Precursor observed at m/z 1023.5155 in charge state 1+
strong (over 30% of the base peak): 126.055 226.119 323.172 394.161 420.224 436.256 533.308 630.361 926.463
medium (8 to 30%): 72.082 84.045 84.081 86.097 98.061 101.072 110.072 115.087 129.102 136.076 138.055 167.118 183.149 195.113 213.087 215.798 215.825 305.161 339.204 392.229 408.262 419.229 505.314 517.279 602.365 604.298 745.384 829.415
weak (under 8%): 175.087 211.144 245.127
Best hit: PPPQPIPDY (confidence 0.98)
Formula: C49H70N10O14 | Monoisotopic mass: 1022.5073 Da | Share of listed intensity explained: 75% | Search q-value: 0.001 | Measured neutral mass: 1022.508 Da
Ions assigned:
Q-NH3 immonium	84.045
L/I immonium	86.097
Q immonium	101.072
Y immonium	136.076
a2	167.118
internal PI-CO	183.149
b2	195.113
internal PI	211.144
internal PD	213.087
internal PQ	226.119
internal PPQ	323.172
internal QPI	339.204
a4	392.229
y3	394.161
b4	420.224
internal PQPI	436.256
b5	517.279
internal PPQPI	533.308
a6	602.365
y5	604.298
b6	630.361
y7	829.415
y8	926.463

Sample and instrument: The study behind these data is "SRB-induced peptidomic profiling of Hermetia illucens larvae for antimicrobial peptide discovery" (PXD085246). Taxon: Hermetia illucens. Sample conditions: material: whole larvae; time: fifth-instar larvae, 24 h after challenge; treatment: untreated control; extract: 8 M urea lysate, ultrafiltration filtrate (peptides). Note that the peptides were measured with no protease digestion. Instrument = Q Exactive HF-X; fragmentation = HCD.